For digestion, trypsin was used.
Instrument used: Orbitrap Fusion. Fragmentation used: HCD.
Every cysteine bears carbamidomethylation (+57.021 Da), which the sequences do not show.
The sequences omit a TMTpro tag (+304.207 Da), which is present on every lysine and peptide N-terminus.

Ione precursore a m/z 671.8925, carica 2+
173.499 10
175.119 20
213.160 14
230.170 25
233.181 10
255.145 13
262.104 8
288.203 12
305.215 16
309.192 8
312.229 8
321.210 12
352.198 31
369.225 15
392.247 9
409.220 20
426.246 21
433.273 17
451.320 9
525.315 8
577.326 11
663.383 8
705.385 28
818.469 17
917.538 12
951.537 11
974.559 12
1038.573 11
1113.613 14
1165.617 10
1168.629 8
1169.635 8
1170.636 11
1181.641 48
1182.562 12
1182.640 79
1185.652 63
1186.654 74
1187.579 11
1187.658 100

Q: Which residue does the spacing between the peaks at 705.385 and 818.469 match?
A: The interval measures 113.084 and matches leucine or isoleucine (L/I), residue mass 113.084.

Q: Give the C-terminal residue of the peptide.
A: Arginine (R).

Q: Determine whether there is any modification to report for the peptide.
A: Modifications to report: none.

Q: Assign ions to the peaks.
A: y1 = 175.119 | y2-NH3 = 255.145 | intact tag = 305.215 | y3-NH3 = 352.198 | y3 = 369.225 | b1 = 392.247 | y4-NH3 = 409.220 | y4 = 426.246 | y5 = 525.315 | b3 = 577.326 | prec-NH3^2 = 663.383 | b4 = 705.385 | b5 = 818.469 | b6 = 917.538 | y9 = 951.537 | b7 = 974.559

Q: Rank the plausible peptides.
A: SGQQIVGPPR, probability 99%

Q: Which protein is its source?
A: NSFL1 cofactor p47 (Nsfl1c, O35987), residues 102 to 111.